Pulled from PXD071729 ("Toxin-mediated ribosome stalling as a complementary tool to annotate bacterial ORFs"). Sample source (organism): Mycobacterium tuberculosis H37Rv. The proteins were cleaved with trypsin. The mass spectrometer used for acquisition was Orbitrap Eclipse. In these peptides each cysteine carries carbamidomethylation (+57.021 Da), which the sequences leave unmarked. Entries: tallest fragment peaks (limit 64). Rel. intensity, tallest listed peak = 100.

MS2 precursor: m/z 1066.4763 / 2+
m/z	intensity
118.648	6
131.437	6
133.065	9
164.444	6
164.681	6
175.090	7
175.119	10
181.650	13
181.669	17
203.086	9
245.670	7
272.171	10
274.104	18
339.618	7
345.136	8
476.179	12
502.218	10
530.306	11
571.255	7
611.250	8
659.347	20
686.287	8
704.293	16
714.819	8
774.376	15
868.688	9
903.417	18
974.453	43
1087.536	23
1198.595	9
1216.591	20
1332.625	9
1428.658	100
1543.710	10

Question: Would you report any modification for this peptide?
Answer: Modifications to report: none.

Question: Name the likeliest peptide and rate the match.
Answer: MASGELDPDELAEDEANGLR
Confidence in the match: confident, 99%

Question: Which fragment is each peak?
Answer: 175.119 [y1], 530.306 [y5], 659.347 [y6], 774.376 [y7], 903.417 [y8], 974.453 [y9], 1087.536 [y10], 1216.591 [y11], 1428.658 [y13], 1543.710 [y14], 203.086 [b2], 476.179 [b5], 704.293 [b7], 571.255 [b6-18], 686.287 [b7-18], 175.090 [a2], 274.104 [SGE internal]

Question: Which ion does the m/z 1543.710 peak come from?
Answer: The ion y14 accounts for m/z 1543.710: the last 14 residues (DPDELAEDEANGLR), charge 1+.

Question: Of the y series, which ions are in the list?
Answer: y1, y5, y6, y7, y8, y9, y10, y11, y13 and y14.

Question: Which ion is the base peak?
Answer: The ion observed at m/z 1428.658 is y13. It represents the last 13 residues (PDELAEDEANGLR), charge 1+.

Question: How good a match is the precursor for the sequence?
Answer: With a calculated m/z of 1066.4760, the error comes to +0.2 ppm.